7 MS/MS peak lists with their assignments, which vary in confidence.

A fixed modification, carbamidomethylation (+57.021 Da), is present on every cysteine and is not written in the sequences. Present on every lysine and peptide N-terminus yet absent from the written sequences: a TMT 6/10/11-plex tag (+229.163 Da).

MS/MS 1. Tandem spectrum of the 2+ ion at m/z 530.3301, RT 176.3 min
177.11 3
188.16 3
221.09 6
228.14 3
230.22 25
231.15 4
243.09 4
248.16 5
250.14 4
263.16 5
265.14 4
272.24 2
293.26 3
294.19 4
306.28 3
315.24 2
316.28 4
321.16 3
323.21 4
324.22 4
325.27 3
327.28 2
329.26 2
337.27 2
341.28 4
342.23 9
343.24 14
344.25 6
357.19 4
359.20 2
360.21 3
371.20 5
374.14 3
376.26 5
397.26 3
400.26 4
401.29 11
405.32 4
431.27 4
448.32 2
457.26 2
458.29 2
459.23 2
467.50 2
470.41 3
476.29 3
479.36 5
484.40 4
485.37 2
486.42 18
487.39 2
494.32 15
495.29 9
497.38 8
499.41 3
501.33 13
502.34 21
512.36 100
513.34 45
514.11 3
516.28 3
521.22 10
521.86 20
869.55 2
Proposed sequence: none found

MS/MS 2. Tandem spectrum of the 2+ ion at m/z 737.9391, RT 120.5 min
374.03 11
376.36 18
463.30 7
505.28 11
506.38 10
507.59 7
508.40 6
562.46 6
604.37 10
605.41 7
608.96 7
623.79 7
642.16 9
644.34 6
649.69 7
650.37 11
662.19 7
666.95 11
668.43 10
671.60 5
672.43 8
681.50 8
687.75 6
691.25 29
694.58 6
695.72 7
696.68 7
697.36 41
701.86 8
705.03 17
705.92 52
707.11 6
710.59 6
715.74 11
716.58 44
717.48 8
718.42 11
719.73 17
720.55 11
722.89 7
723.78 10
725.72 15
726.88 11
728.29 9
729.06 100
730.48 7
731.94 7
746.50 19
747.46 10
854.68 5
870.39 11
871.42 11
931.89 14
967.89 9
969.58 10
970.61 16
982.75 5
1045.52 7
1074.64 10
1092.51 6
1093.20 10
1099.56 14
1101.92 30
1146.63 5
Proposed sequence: M(ox)AGVGAVSRLLR
Confidence: 0.40
Peaks accounted for:
| m/z | ion |
|---|---|
| 505.28 | b3 |
| 604.37 | b4 |
| 644.34 | y5 |
| 729.06 | p-H2O++ |
| 871.42 | y8 |
| 970.61 | y9 |
| 1074.64 | b9 |

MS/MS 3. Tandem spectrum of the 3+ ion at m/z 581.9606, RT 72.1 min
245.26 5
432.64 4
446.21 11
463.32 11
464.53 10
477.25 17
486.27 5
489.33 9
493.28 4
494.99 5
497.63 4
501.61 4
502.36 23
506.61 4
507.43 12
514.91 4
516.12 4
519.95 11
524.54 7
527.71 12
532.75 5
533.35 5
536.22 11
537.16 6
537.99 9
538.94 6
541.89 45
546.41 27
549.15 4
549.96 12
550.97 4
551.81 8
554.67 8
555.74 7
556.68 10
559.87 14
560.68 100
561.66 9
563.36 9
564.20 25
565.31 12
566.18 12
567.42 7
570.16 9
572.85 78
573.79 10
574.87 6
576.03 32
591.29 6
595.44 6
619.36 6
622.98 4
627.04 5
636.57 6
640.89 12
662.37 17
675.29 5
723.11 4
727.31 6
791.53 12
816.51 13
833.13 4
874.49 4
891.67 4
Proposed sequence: YNPPDHEVVAM(ox)AR
Confidence: 0.65
Peaks accounted for:
| m/z | ion |
|---|---|
| 477.25 | b6++ |
| 489.33 | b2-H2O |
| 507.43 | b2 |
| 541.89 | b7++ |
| 546.41 | y5-NH3 |
| 563.36 | y5 |
| 576.03 | p-H2O+++ |
| 619.36 | y11++ |
| 640.89 | b9++ |
| 662.37 | y6 |
| 791.53 | y7 |
| 816.51 | b5 |

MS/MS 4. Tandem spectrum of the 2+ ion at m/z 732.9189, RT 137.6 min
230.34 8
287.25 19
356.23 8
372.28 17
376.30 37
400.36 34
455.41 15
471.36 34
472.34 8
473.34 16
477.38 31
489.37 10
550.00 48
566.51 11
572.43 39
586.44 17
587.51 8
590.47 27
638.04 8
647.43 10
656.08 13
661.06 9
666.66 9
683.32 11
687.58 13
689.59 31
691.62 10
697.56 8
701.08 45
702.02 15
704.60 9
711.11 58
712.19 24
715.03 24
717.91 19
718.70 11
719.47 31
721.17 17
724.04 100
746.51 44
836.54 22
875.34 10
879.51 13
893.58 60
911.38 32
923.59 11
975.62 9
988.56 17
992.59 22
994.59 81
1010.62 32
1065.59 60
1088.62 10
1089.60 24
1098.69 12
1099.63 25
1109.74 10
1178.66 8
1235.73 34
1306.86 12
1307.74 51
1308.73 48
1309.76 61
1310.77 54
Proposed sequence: ENESSSLIK
Confidence: 0.30
Could also be: EECRALTK 0.10
Different peptides fit this precursor.
Peaks accounted for for the leading candidate:
| m/z | ion |
|---|---|
| 376.30 | y1 |
| 455.41 | b2-H2O |
| 471.36 | y2-H2O |
| 472.34 | y2-H2O M+1 |
| 473.34 | b2 |
| 489.37 | y2 |
| 689.59 | y4 |
| 724.04 | p-H2O++ |
| 975.62 | y7-NH3 |
| 992.59 | y7 |
| 1088.62 | y8-H2O |
| 1089.60 | b8 |

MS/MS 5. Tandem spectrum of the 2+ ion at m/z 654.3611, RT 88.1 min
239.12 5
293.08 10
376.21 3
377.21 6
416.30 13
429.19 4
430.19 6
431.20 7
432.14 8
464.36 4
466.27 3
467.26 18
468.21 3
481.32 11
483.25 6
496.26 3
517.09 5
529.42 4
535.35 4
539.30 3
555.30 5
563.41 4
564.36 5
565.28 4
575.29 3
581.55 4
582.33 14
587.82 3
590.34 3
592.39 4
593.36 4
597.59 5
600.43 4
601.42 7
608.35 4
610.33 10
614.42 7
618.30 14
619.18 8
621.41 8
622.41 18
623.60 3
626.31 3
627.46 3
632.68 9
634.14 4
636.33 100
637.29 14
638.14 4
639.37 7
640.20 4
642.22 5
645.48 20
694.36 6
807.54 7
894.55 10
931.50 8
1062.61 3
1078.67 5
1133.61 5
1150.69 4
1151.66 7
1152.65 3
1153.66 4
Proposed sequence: unidentified

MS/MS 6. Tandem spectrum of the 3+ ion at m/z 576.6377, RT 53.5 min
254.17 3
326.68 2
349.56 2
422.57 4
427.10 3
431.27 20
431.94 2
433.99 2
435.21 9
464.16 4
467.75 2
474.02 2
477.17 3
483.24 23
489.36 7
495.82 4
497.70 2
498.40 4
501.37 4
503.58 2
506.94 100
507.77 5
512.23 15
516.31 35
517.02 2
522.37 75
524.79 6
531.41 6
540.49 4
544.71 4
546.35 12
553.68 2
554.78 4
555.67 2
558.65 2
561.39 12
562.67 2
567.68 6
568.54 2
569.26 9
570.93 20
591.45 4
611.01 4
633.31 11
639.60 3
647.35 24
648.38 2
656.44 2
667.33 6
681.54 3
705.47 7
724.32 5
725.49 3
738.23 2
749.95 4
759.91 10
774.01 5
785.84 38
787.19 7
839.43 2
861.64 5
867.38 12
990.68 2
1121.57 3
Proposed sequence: unknown

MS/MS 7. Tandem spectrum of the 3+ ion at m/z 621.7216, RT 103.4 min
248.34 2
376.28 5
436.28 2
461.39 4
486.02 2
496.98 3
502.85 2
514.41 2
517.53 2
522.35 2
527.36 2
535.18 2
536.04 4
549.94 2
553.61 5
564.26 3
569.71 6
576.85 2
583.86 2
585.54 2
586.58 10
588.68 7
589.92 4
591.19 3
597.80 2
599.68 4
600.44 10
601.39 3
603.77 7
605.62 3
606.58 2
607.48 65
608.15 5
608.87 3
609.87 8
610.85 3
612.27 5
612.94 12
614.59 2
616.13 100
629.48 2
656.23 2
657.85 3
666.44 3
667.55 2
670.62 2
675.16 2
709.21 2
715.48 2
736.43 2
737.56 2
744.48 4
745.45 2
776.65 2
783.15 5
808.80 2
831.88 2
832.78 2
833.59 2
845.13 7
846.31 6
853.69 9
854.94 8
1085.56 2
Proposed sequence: unknown

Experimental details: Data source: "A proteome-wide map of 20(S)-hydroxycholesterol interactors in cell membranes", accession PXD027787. Sample: Mus musculus. Enzyme used for proteolysis: trypsin. Peptide fragmentation: CID. Fragments were measured at unit resolution, so match them within 0.5 m/z.